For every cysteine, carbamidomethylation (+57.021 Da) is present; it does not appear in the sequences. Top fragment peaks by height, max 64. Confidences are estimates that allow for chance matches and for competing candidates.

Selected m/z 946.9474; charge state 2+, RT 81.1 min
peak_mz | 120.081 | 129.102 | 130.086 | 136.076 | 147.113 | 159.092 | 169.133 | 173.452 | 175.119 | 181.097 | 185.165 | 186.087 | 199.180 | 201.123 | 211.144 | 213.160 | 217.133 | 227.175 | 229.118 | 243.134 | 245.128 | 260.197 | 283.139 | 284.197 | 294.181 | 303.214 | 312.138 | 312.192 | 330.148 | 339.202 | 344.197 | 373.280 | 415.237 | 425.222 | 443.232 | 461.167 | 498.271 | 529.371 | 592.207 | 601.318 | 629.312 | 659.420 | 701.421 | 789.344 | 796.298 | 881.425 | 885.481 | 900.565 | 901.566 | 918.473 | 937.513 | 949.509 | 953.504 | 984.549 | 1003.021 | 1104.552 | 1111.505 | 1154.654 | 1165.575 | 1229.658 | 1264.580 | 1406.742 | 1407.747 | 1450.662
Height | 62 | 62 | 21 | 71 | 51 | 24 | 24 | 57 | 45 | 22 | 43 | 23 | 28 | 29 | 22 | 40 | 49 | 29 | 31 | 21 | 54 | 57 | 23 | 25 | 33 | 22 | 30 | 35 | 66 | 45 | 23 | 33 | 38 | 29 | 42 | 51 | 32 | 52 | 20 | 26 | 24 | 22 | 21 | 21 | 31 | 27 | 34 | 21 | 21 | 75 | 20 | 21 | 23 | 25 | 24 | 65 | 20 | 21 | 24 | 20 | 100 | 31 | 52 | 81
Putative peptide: MPTLWCWGCGDGVILK (confident)
Modified residues: only the fixed ones; Chemical formula: C85H129N21O22S3; Error: +1.0 ppm; Bond coverage: 11 of 15; Measured neutral mass: 1891.880 Da
Fragment annotation: 129.10 y1-H2O, 130.09 y1-NH3, 147.11 y1, 159.09 imm W, 260.20 y2, 294.18 int(PTL-H2O), 312.14 b3-H2O, 312.19 int(PTL), 330.15 b3, 373.28 y3, 415.24 a4, 425.22 b4-H2O, 443.23 b4, 498.27 int(PTLW), 529.37 y5, 601.32 a5, 629.31 b5, 701.42 y7, 789.34 b6, 881.43 y15^2, 918.47 y9, 1104.55 y10, 1264.58 y11, 1450.66 y12

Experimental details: The study's record names Sulfurospirillum multivorans and Sulfurospirillum cavolei NBRC 109482. The sample: material: cells; extract: crude extract, short SDS gel cleanup. Digestion was done with trypsin. Mass spectrometer: Orbitrap Fusion. Fragmentation method: HCD.